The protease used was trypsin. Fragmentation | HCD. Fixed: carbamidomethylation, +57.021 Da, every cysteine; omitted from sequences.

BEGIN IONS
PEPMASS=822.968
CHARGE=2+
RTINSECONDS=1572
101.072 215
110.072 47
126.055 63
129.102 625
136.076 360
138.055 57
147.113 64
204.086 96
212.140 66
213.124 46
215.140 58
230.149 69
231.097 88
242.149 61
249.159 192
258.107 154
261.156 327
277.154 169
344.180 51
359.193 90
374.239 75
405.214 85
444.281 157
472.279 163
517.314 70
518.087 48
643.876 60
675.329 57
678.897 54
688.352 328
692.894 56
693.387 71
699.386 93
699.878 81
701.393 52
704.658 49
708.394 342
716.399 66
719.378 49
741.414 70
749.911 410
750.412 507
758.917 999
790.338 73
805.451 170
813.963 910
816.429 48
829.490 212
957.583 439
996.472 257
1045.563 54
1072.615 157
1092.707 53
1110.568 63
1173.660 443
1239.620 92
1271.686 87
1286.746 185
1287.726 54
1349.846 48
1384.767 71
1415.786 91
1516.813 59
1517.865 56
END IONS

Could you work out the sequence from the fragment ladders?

Precursor m/z = 822.968, charge = 2+, neutral mass = 1643.921 Da.

y ions read from the C-terminal end; the starting point is water plus a proton (19.018):
y1 147.113: +128.095 = K
y2 261.156: +114.043 = N
y3 374.239: +113.083 = L/I
y? 716.399: +342.160 = an unread stretch
y? 829.490: +113.091 = L/I
y? 957.583: +128.093 = K
y? 1072.615: +115.032 = D
y? 1173.660: +101.045 = T
y? 1286.746: +113.086 = L/I
y? 1415.786: +129.040 = E
How far from the last y ion to MH+? 229.14 = possibly K + T (order not shown)

b ladder as read from the N-terminus, with a proton (1.007) as the base:
b2 230.149: +229.142 = possibly K + T (order not shown)
b3 359.193: +129.044 = E
b4 472.279: +113.086 = L/I
b6 688.352: +216.073 = possibly D + T, or E + S (order not shown)
b? 1271.686: +583.334 = an unread stretch
b? 1384.767: +113.081 = L/I
From the last b ion to the whole peptide (MH+ - H2O): 242.15 = possibly K + N (order not shown)

Combined: {229.142}ELTDKL{342.160}LNK. These steps give only the mass of each gap. L is written for L/I.

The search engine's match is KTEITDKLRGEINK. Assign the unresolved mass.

Gap 229.142 -> KT (229.143)
Gap 342.160 -> RGE (342.165)
The whole peptide comes to 1643.921 Da, against 1643.921 measured.

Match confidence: 99%
Fragment annotation:
147.11,y1
261.16,y2
374.24,y3
716.40,y6
829.49,y7
957.58,y8
1072.62,y9
1173.66,y10
1286.75,y11
643.88,y11^2
1415.79,y12
708.39,y12^2
1516.81,y13
758.92,y13^2
230.15,b2
359.19,b3
472.28,b4
688.35,b6
1271.69,b11
1384.77,b12
692.89,b12^2
749.91,b13^2
129.10,y1-18
699.39,y6-17
699.88,y12-17^2
750.41,y13-17^2
212.14,b2-18
213.12,b2-17
741.41,b13-17^2
444.28,a4
813.96,precursor-18^2
215.14,int IT
231.10,int TE
344.18,int TEI